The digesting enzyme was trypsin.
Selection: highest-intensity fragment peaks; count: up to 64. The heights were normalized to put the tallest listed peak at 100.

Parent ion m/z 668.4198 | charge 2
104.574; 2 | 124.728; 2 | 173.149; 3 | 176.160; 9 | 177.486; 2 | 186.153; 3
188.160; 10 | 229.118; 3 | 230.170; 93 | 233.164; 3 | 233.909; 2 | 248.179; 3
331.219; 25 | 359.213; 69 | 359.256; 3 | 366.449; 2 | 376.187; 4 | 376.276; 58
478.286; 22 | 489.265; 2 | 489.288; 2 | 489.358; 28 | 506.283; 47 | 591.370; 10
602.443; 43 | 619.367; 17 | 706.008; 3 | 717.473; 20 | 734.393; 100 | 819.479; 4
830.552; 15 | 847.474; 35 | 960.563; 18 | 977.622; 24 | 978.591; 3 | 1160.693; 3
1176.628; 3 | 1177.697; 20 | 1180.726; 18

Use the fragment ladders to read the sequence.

The 2+ precursor at m/z 668.4198 corresponds to a neutral mass of 1334.825 Da.

Start at 19.018 (water plus a proton) and follow the y series from the C-terminus:
y1 376.276: +357.258 = K(+229.16)
y2 489.358: +113.082 = L/I
y3 602.443: +113.085 = L/I
y4 717.473: +115.030 = D
y5 830.552: +113.079 = L/I
y6 977.622: +147.070 = F
Remaining mass between the last y ion and MH+: 358.21 = E with the terminal +229.16

b ions: N-terminus first, starting mass one proton (1.007):
b1 359.213: +358.206 = E with the terminal +229.16
b2 506.283: +147.070 = F
b3 619.367: +113.084 = L/I
b4 734.393: +115.026 = D
b5 847.474: +113.081 = L/I
b6 960.563: +113.089 = L/I
Whole peptide (MH+, less water) minus the last b ion: 357.26 = K(+229.16)

Peptide match (+229.16)-EFIDLLK(+229.16); calc. mass 1334.822 Da. The ladders do not distinguish L from I.

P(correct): 0.99
Fragment ions: int ID at 229.118, whole tag at 230.170, a1 at 331.219, b1 at 359.213, int FID at 376.187, y1 at 376.276, a2 at 478.286, y2 at 489.358, b2 at 506.283, a3 at 591.370, y3 at 602.443, b3 at 619.367, y4 at 717.473, b4 at 734.393, a5 at 819.479, y5 at 830.552, b5 at 847.474, b6 at 960.563, y6 at 977.622